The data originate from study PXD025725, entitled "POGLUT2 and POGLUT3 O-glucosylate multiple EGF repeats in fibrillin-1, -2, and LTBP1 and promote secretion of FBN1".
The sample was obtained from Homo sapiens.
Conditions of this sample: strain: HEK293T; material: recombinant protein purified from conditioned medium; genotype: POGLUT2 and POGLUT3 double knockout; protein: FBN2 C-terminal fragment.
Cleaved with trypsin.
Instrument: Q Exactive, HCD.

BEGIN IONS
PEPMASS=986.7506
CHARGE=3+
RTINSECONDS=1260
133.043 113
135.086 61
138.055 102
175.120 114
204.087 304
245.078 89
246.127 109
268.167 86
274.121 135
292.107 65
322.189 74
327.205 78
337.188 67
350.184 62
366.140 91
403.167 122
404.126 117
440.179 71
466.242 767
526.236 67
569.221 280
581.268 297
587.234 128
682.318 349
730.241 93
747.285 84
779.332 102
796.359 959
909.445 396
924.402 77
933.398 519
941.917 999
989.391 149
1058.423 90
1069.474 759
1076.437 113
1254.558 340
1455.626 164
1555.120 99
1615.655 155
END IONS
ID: EDVNEC(+57.02)LESPGIC(+57.02)SNGQC(+57.02)INTDGSFR
ID confidence: 0.99
Error: +2.5 ppm; Explained intensity: 86%; Backbone bonds with an ion: 15 of 25; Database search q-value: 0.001; Source protein: Fibrillin-2 (FBN2, P35556); Protein positions: 2170-2195; Protein's organism: Homo sapiens; Observed mass: 2957.230 Da; Residues whose order the peaks leave open: E1-D2, V3-E5, C6-E8, P10-I12, S14-N15, G16-Q17, G23-S24
Labelled peaks:
175.120  y1
322.189  y2
466.242  y4
581.268  y5
682.318  y6
796.359  y7
909.445  y8
1069.474  y9
1254.558  y11
1455.626  y13
1615.655  y14
941.917  y17^2
245.078  b2
587.234  b5
989.391  b8
779.332  y7-NH3
526.236  y9-H2O^2
933.398  y17-NH3^2
440.179  b4-H2O
569.221  b5-H2O
730.241  b6-NH3
1058.423  b9-H2O
246.127  internal C(+57.02)L-CO
268.167  internal PGI
274.121  internal C(+57.02)L
403.167  internal EC(+57.02)L
404.126  internal NEC(+57.02)
133.043  imm. C(cam)